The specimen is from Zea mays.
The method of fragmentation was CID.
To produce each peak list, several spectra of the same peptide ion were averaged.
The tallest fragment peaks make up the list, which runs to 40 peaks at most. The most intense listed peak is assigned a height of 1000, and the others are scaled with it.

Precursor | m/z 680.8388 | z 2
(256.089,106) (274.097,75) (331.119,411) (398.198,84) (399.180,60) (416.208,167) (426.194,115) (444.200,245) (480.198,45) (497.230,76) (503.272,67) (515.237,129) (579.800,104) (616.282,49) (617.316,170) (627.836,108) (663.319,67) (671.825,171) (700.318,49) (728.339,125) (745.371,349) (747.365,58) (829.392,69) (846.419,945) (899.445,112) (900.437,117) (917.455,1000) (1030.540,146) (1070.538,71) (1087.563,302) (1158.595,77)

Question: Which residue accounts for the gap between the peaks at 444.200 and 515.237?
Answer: They sit 71.037 apart, and that matches alanine (A) (residue mass 71.037).

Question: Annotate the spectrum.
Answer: 503.272 [y4] | 617.316 [y5 +N] | 745.371 [y6 +Q] | 846.419 [y7 +T] | 917.455 [y8 +A] | 1030.540 [y9 +L] | 1087.563 [y10 +G] | 1158.595 [y11 +A] | 579.800 [y11^2] | 274.097 [b3 +DSA] | 331.119 [b4 +G] | 444.200 [b5 +L] | 515.237 [b6 +A] | 616.282 [b7 +T] | 728.339 [y6-17] | 829.392 [y7-17] | 899.445 [y8-18] | 900.437 [y8-17] | 1070.538 [y10-17] | 256.089 [b3-18] | 426.194 [b5-18] | 497.230 [b6-18] | 416.208 [a5] | 671.825 [prec-18^2]

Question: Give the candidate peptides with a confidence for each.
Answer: DSAGLATQNNELK
Estimated probability: 0.99
Other contenders: none in contention

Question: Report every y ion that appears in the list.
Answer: y4, y5, y6, y7, y8, y9, y10 and y11.

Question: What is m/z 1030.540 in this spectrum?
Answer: mz=1030.540; ion=y9; description=the last 9 residues (LATQNNELK), charge 1+